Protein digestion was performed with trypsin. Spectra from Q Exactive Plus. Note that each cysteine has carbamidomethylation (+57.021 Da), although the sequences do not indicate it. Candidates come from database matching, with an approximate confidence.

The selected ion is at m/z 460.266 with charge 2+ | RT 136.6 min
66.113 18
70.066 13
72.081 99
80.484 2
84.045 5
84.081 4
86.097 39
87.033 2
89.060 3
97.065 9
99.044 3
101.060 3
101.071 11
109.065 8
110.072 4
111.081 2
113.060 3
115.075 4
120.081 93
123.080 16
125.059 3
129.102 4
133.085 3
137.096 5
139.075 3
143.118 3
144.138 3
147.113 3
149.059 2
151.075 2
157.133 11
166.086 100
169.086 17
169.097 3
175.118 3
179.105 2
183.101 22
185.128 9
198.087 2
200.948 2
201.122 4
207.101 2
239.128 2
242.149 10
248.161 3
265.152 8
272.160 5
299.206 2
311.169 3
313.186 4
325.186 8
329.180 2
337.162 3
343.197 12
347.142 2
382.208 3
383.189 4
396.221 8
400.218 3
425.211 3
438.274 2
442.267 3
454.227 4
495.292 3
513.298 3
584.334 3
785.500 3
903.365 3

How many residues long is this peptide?
Number of residues: 9.

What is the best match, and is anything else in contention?
ALQSLAAVF (0.99)

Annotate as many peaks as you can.
72.081 is imm(V) | 84.045 is imm(Q-NH3) | 86.097 is imm(L/I) | 101.071 is imm(Q) | 120.081 is imm(F) | 157.133 is a2 | 166.086 is y1 | 185.128 is b2 | 201.122 is int. SL | 242.149 is int. LQ | 265.152 is y2 | 272.160 is int. SLA | 311.169 is int. LQS-H2O | 313.186 is b3 | 329.180 is int. LQS | 343.197 is int. SLAA | 382.208 is b4-H2O | 383.189 is b4-NH3 | 400.218 is b4 | 442.267 is int. LQSL | 495.292 is b5-H2O | 513.298 is b5 | 584.334 is b6